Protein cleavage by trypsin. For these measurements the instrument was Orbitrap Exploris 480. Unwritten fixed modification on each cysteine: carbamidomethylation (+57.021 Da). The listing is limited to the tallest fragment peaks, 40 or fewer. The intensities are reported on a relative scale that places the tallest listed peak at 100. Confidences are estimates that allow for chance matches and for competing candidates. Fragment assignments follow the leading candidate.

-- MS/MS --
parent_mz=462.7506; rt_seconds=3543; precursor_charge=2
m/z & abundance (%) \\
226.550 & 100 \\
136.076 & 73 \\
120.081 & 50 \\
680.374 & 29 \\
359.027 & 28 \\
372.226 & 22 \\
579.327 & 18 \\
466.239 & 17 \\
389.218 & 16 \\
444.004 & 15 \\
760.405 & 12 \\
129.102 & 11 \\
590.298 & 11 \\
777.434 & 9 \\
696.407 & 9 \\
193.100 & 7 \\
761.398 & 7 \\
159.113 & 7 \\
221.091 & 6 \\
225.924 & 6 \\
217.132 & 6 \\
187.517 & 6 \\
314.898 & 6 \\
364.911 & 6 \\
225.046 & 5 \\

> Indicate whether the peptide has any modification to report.
Negative.

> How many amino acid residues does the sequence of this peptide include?
The peptide is 8 residues long.

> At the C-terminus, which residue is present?
Arginine, written R.

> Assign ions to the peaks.
120.08 imm F, 217.13 a2, 389.22 y7++, 466.24 y4, 579.33 y5, 680.37 y6, 760.41 y7-NH3, 777.43 y7

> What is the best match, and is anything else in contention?
- FPTISGFR (prob. 99%)

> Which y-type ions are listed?
y4, y5, y6 and y7.

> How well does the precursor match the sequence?
Compared with the calculated m/z (462.7505), the error amounts to +0.2 ppm.

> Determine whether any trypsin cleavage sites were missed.
The peptide contains none.

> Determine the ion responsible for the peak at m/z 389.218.
What appears at m/z 389.218 is y7++, namely the last 7 residues (PTISGFR), charge 2+.